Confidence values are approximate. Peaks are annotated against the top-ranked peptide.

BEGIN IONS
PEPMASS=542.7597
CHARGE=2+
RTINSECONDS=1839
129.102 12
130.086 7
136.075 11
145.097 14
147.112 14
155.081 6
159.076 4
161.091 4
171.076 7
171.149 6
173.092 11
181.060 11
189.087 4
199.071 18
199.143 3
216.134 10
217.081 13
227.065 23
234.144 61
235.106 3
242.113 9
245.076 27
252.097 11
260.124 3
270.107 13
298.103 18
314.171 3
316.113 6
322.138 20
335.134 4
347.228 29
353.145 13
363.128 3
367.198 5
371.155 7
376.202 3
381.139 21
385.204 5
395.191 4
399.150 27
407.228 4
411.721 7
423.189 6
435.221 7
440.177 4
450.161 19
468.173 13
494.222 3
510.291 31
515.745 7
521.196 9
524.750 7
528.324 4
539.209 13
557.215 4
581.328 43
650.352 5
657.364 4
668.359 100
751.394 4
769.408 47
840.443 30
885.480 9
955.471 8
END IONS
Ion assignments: 147.112 -> y1 +K; 234.144 -> y2 +S; 347.228 -> y3 +I; 510.291 -> y4 +Y; 581.328 -> y5 +A; 668.359 -> y6 +S; 769.408 -> y7 +T; 385.204 -> y7^2+; 840.443 -> y8 +A; 955.471 -> y9 +D; 245.076 -> b2 +ED; 316.113 -> b3 +A; 129.102 -> y1-H2O; 130.086 -> y1-NH3; 216.134 -> y2-H2O; 650.352 -> y6-H2O; 751.394 -> y7-H2O; 376.202 -> y7-H2O^2+; 411.721 -> y8-H2O^2+; 227.065 -> b2-H2O; 298.103 -> b3-H2O; 399.150 -> b4-H2O; 557.215 -> b6-H2O; 217.081 -> a2; 145.097 -> AT-CO internal; 155.081 -> AT-H2O internal; 159.076 -> SA internal; 161.091 -> TS-CO internal; 171.076 -> TS-H2O internal; 173.092 -> AT internal; 189.087 -> TS internal; 235.106 -> AY internal; 242.113 -> ATS-H2O internal; 260.124 -> ATS internal; 322.138 -> SAY internal; 423.189 -> TSAY internal; 435.221 -> SAYI internal; 136.075 -> Imm-Y
Peptide: EDATSAYISK, probability 99%
Modified residues: none; Error: -3.3 ppm; Intensity explained: 74%; Measured neutral mass: 1083.505 Da

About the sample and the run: Derived from Homo sapiens. Precursor fragmentation: HCD.